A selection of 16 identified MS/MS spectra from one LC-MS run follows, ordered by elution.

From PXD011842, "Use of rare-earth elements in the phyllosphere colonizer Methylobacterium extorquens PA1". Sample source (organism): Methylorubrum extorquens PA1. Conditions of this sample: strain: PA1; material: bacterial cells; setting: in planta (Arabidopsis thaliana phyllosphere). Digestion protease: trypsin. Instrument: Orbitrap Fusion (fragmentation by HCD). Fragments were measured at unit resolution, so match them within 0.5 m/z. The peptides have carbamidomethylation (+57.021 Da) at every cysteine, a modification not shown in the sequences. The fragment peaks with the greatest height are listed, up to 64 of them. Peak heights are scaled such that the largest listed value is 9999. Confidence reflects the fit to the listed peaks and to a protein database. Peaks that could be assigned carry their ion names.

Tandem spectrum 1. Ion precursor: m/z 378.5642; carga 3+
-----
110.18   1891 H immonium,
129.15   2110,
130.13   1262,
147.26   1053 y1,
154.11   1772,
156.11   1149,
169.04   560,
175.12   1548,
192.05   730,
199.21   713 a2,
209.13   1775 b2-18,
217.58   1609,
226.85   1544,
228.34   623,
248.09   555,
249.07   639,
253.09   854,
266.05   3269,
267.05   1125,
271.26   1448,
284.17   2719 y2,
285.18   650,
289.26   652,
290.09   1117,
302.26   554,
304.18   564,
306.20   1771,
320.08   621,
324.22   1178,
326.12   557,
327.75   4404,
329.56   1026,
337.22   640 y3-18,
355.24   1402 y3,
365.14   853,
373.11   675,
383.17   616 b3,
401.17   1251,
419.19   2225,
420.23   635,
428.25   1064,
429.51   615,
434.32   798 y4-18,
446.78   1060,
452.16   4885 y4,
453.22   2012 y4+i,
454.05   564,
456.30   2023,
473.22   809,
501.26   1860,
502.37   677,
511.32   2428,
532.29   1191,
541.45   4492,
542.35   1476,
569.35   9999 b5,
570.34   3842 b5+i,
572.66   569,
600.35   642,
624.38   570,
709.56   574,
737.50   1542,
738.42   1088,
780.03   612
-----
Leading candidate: ILRGEIPAHK (0.99)
Molecular formula: C51H88N16O13 | Precursor mass error: -0.8 ppm | Matched intensity: 34% | Neutral mass: 1132.671 Da

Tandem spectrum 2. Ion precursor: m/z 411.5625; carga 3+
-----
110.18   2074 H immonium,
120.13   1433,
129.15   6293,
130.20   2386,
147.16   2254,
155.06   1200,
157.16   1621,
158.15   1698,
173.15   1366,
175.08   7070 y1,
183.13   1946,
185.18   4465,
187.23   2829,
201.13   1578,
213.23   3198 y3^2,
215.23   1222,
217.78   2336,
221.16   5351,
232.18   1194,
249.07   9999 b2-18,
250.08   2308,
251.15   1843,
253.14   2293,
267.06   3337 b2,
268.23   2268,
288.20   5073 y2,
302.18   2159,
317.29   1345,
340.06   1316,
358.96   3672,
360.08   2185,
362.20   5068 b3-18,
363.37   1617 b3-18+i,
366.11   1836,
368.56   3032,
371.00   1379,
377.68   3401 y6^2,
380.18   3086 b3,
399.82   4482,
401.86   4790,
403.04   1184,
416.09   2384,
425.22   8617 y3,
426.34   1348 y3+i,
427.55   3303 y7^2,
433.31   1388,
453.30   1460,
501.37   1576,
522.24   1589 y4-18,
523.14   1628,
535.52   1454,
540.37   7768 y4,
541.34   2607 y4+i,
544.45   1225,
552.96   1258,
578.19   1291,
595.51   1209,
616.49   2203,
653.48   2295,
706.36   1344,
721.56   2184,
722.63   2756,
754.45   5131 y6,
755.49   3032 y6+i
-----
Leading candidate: EHLVTLDHLR (0.99)
Molecular formula: C54H89N17O16 | Precursor mass error: -1.3 ppm | Matched intensity: 43% | Protein match: Protein translocase subunit SecA (secA, B7KUB4) | Position in protein: 809-818 | Neutral mass: 1231.666 Da

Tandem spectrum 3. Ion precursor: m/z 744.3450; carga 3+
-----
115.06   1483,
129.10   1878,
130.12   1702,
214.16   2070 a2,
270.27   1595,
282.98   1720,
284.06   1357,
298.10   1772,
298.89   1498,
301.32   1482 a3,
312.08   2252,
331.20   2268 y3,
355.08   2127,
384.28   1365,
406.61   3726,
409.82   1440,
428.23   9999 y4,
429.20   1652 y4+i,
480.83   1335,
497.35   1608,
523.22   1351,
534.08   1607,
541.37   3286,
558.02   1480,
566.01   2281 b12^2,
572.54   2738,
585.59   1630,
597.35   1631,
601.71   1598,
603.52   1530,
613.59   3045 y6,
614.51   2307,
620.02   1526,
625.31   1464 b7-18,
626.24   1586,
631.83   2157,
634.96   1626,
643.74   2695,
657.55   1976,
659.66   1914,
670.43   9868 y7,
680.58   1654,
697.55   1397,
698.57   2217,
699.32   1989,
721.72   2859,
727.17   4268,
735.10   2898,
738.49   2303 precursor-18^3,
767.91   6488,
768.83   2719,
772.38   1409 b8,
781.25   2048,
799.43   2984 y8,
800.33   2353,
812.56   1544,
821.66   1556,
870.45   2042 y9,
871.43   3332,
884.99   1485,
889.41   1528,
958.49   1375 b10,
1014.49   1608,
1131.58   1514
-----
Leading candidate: QLSASGVEGEGDGSSAEGGQPGVR (0.90)
Molecular formula: C88H143N29O39 | Precursor mass error: +1.5 ppm | Matched intensity: 30% | Protein match: DNA topoisomerase 1 (topA, A0AAX3WAC4) | Position in protein: 636-659 | Neutral mass: 2230.013 Da

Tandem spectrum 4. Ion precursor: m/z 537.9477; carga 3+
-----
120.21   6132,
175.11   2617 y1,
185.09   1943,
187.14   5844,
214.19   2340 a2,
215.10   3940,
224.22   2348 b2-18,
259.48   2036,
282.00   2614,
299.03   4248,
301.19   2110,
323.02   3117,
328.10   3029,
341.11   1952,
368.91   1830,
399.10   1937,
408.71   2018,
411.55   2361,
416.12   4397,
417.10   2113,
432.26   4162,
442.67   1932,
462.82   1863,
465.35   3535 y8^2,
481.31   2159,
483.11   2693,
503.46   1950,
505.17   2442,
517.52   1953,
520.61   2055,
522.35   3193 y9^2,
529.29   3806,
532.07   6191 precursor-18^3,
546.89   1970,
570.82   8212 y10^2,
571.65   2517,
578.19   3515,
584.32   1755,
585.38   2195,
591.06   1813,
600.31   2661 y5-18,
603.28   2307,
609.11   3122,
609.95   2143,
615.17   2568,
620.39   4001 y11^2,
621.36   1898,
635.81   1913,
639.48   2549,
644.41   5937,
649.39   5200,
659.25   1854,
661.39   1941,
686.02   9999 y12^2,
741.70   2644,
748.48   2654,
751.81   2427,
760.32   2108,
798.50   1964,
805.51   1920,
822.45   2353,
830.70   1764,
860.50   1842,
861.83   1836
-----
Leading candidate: QIMVPNPDVTGRER (0.99)
Molecular formula: C67H114N22O22S | Precursor mass error: +0.9 ppm | Matched intensity: 24% | Protein match: ATP-dependent zinc metalloprotease FtsH (ftsH, A0A1S1P8X0) | Position in protein: 320-333 | Neutral mass: 1610.821 Da

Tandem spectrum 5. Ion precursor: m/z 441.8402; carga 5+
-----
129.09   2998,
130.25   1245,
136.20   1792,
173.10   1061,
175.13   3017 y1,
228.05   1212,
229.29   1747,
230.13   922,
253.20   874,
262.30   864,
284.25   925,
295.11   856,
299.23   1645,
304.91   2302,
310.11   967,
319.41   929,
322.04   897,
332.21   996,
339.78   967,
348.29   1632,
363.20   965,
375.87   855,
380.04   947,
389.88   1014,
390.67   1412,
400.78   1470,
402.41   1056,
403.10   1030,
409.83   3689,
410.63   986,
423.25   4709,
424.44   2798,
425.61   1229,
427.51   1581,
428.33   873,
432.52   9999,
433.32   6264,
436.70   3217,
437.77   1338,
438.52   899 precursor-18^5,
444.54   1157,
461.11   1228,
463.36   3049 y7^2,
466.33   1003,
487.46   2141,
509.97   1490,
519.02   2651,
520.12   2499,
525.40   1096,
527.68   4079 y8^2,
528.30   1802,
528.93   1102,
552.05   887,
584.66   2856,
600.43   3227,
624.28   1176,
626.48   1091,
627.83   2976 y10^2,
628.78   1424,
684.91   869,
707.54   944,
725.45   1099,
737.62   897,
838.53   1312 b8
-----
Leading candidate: LDARPIATLSLEAQERHER (0.99)
Molecular formula: C93H157N31O31 | Precursor mass error: -0.7 ppm | Matched intensity: 13% | Protein match: RNA polymerase-binding transcription factor DksA (dksA, A0A1S1P8R3) | Position in protein: 113-131 | Neutral mass: 2204.165 Da

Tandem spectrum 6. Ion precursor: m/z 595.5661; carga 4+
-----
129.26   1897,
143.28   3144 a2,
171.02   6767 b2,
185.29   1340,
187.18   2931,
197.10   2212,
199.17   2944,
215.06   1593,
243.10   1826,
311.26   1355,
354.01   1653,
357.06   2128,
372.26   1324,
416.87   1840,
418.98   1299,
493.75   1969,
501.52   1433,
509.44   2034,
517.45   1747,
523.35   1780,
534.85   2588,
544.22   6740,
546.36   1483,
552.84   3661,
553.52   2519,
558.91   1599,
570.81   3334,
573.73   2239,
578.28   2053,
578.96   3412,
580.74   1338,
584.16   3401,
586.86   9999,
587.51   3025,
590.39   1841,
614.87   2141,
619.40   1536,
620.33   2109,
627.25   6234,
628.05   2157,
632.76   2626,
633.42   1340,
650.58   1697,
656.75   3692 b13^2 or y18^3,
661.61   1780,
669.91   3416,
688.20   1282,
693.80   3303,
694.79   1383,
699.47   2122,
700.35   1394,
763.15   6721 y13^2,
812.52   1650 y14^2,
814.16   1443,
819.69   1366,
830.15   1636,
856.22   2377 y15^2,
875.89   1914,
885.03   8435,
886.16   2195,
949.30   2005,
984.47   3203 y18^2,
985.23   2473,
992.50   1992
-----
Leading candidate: AVLEAQGSVLTNKYAEGYPGRR (0.90)
Molecular formula: C104H167N31O33 | Precursor mass error: +0.4 ppm | Matched intensity: 16% | Protein match: Serine hydroxymethyltransferase (glyA, A9VYW6) | Position in protein: 54-75 | Neutral mass: 2378.235 Da

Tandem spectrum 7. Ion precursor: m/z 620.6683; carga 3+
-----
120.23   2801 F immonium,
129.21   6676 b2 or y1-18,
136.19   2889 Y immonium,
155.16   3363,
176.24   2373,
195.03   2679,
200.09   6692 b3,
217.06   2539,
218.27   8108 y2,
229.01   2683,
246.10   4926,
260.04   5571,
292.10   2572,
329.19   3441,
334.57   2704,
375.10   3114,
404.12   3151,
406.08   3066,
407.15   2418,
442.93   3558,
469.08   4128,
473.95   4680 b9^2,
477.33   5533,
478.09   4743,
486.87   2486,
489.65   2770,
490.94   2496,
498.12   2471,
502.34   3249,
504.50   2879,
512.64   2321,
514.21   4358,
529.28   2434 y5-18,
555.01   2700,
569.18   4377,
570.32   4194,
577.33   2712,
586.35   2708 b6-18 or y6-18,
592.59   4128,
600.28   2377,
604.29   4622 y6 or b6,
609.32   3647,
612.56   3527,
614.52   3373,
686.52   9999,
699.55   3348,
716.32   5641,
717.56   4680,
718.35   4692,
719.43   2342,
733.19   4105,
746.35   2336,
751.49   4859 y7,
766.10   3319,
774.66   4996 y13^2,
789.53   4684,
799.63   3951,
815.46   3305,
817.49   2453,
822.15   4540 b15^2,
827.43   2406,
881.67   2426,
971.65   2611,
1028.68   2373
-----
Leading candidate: GAALYKDKVYFGTLDAK (0.99)
Molecular formula: C87H134N20O25 | Precursor mass error: +0.1 ppm | Matched intensity: 24% | Neutral mass: 1858.983 Da

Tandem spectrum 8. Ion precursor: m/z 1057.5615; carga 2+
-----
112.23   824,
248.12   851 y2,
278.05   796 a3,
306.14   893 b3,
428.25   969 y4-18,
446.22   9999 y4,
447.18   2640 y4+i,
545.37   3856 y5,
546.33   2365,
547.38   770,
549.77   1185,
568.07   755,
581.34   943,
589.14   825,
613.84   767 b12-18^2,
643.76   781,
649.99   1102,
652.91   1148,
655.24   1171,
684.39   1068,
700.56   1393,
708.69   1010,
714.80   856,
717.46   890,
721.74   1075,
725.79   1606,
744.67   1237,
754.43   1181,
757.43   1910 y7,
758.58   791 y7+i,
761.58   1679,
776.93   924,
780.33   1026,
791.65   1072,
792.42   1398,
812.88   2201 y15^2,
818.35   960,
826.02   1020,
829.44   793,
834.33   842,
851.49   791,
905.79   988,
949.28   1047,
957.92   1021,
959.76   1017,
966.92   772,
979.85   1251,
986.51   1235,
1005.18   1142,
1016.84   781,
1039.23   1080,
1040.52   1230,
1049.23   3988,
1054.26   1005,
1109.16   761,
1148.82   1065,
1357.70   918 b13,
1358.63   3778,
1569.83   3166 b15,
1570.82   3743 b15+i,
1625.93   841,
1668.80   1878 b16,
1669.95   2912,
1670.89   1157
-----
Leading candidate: AYAIATPERSPSLPDVPTTK (0.90)
Molecular formula: C94H152N24O31 | Precursor mass error: +1.4 ppm | Matched intensity: 37% | Neutral mass: 2113.108 Da

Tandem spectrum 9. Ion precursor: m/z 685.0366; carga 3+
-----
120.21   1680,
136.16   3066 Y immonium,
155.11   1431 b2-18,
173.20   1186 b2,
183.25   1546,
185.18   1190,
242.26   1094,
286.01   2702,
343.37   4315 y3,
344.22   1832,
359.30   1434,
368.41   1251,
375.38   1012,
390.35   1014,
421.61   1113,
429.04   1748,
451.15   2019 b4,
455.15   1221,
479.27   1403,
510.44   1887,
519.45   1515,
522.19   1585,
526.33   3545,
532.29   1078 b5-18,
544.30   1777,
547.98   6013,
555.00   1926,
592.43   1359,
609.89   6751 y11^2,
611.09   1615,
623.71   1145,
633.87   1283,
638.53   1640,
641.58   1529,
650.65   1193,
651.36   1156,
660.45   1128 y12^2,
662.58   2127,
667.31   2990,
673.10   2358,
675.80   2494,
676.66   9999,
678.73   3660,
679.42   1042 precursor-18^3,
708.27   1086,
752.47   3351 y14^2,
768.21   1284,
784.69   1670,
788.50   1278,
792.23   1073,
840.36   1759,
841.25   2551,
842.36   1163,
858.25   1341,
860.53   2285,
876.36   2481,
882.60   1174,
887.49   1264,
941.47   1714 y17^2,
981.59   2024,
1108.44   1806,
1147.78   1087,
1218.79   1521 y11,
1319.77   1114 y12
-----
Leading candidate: ATYDVALTPTHDQALIPVK (0.90)
Molecular formula: C93H149N23O29 | Precursor mass error: -0.6 ppm | Matched intensity: 23% | Protein match: 4-hydroxythreonine-4-phosphate dehydrogenase (pdxA, A9VXC3) | Position in protein: 266-284 | Neutral mass: 2052.088 Da

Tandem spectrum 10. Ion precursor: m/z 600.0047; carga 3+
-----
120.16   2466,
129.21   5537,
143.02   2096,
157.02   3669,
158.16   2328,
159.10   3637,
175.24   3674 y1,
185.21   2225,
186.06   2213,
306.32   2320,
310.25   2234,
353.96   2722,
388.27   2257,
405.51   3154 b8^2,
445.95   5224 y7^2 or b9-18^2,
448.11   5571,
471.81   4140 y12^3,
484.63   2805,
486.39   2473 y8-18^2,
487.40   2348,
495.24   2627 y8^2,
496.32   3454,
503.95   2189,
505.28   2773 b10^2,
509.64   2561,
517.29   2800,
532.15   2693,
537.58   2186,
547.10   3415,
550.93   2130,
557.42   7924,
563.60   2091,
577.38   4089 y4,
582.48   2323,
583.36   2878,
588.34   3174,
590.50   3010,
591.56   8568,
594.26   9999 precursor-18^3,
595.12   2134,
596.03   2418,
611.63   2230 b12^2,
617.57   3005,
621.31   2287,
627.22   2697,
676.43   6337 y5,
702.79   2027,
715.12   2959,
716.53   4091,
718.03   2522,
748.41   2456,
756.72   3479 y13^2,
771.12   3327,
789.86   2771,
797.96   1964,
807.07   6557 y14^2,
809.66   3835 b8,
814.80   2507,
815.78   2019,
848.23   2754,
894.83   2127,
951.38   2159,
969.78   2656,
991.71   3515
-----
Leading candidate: NATVRVPAVTLVELCR (0.99)
Molecular formula: C77H136N24O23S | Precursor mass error: -0.5 ppm | Matched intensity: 29% | Neutral mass: 1796.992 Da

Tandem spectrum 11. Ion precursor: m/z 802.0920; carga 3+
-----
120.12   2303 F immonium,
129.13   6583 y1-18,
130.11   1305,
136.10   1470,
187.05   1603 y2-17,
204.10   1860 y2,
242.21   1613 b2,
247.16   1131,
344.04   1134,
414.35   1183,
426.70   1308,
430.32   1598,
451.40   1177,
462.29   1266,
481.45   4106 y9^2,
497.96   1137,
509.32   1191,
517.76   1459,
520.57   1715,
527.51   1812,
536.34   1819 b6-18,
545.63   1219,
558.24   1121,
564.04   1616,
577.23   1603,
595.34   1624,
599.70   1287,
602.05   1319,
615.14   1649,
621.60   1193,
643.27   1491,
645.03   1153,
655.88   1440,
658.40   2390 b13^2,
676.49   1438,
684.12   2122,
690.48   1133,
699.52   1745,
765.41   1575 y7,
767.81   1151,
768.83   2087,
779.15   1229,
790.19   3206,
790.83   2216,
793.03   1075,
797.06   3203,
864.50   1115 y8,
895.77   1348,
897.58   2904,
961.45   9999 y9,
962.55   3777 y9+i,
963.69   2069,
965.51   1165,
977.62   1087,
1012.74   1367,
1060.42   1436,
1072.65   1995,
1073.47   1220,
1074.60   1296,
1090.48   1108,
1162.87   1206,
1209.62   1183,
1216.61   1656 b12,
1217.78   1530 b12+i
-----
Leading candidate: LKPGSATLPFFGVQPVM[+15.9949]VDAEGK (0.90)
Molecular formula: C110H174N26O32S | Precursor mass error: +1.4 ppm | Matched intensity: 36% | Protein match: Acetyl-coenzyme A synthetase (acsA, A9W5V0) | Position in protein: 431-453 | Neutral mass: 2403.254 Da

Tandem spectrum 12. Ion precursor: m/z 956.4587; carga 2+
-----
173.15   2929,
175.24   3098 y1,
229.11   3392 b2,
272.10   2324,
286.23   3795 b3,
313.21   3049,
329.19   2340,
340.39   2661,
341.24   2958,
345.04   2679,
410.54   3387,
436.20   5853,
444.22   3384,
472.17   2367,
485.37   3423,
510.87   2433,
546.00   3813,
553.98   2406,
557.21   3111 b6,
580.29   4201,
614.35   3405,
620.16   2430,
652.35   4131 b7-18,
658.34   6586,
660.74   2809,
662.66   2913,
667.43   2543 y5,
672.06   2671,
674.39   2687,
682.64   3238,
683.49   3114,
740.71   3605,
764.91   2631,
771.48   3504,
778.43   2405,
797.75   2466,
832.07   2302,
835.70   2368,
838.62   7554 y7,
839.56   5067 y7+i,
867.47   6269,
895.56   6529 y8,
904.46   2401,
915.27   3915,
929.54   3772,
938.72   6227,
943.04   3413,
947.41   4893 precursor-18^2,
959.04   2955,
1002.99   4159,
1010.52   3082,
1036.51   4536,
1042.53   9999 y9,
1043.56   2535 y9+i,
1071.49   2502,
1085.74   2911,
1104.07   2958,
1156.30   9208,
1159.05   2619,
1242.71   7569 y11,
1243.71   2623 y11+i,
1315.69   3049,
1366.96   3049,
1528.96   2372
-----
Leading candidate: LDGVGDISIFGGNEYAER (0.99)
Molecular formula: C83H126N22O30 | Precursor mass error: +1.0 ppm | Matched intensity: 28% | Neutral mass: 1910.903 Da

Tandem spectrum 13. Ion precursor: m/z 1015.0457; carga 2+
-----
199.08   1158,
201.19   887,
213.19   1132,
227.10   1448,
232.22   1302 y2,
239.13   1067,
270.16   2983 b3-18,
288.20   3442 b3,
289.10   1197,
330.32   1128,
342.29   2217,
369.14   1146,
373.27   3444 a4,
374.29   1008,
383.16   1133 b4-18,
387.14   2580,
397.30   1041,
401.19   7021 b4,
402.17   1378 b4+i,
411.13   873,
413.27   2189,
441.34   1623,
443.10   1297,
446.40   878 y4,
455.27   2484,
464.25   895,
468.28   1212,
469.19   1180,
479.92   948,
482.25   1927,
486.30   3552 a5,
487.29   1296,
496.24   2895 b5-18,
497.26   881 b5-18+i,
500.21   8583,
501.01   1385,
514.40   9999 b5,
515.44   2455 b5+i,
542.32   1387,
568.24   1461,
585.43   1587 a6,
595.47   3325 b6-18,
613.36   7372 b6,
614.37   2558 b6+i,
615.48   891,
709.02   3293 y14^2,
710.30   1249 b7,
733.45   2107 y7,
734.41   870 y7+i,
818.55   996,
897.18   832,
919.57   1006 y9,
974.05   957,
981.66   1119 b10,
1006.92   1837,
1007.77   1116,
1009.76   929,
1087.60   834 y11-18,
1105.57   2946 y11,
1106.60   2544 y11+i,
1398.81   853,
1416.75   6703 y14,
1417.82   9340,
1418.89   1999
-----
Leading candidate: ATDILVPTLGESVSEATIGR (0.99)
Molecular formula: C87H149N23O32 | Precursor mass error: +1.5 ppm | Matched intensity: 55% | Neutral mass: 2028.077 Da

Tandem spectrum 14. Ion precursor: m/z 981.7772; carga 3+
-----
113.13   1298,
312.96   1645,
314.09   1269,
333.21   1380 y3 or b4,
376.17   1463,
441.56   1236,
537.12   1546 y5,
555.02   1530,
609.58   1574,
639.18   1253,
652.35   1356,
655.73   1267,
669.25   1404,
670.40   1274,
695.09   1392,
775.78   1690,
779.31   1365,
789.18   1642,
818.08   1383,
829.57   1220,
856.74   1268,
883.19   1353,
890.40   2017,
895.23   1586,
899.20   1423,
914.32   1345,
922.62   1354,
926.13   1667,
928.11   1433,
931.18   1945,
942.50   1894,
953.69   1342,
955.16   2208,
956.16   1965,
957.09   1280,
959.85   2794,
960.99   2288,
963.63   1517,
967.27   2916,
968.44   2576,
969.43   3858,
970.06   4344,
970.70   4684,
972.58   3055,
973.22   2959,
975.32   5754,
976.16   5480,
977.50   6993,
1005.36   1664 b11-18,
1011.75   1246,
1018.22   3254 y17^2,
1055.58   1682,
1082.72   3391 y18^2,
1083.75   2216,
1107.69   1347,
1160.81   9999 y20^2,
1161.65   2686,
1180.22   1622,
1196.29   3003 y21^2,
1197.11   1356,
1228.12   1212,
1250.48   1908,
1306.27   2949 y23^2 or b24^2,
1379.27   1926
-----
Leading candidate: GMGSGYAGVENEVFFRDNTMMLFGDAK (0.90)
Molecular formula: C128H191N33O41S3 | Precursor mass error: +2.0 ppm | Matched intensity: 19% | Protein match: NAD(P) transhydrogenase subunit beta (pntB, A0A1S1P869) | Position in protein: 430-456 | Neutral mass: 2942.310 Da

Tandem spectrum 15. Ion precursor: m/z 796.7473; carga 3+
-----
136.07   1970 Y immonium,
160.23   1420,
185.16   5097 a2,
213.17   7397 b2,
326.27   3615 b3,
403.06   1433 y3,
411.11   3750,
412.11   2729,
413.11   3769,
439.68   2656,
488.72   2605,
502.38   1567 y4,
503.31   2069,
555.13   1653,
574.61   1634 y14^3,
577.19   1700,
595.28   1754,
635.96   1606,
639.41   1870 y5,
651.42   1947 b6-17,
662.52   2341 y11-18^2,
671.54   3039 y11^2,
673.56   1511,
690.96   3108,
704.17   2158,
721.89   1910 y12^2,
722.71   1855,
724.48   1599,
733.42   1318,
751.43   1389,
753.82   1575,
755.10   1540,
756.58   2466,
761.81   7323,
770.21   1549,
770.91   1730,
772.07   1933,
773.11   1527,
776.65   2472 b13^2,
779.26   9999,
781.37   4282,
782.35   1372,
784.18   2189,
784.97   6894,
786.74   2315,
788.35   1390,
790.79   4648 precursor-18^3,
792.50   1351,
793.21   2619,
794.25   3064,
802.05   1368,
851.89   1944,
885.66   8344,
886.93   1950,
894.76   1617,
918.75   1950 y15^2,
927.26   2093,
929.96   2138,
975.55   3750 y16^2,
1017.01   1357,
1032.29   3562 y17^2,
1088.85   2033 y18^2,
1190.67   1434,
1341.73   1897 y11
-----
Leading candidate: VLLLNDDYTPMEFVVHVVER (0.90)
Molecular formula: C109H170N26O32S | Precursor mass error: +0.2 ppm | Matched intensity: 32% | Protein match: ATP-dependent Clp protease adapter protein ClpS (clpS, A0A1S1P5P5) | Position in protein: 55-74 | Neutral mass: 2387.220 Da

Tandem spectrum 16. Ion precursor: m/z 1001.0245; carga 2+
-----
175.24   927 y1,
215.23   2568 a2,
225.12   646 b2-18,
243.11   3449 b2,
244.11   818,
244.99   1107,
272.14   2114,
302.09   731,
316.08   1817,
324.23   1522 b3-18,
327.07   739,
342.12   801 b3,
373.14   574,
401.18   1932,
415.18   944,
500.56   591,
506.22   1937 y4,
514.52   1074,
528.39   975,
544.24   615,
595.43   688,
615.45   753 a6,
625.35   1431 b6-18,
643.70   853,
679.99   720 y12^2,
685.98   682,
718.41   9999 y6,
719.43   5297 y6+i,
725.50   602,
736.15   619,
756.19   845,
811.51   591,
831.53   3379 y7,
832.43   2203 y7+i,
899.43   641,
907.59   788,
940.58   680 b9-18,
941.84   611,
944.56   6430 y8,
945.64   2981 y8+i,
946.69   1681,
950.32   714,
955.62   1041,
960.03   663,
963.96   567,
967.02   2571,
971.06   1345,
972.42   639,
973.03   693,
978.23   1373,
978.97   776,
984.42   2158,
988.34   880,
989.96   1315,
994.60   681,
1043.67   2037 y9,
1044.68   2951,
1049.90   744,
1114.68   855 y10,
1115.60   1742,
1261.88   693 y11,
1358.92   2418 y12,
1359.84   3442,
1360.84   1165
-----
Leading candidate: EIVGDEPFAVLLPDMLSR (0.99)
Molecular formula: C90H145N21O28S | Precursor mass error: +2.8 ppm | Matched intensity: 52% | Protein match: UTP--glucose-1-phosphate uridylyltransferase (galU, A0A2N9AP30) | Position in protein: 125-142 | Neutral mass: 2000.034 Da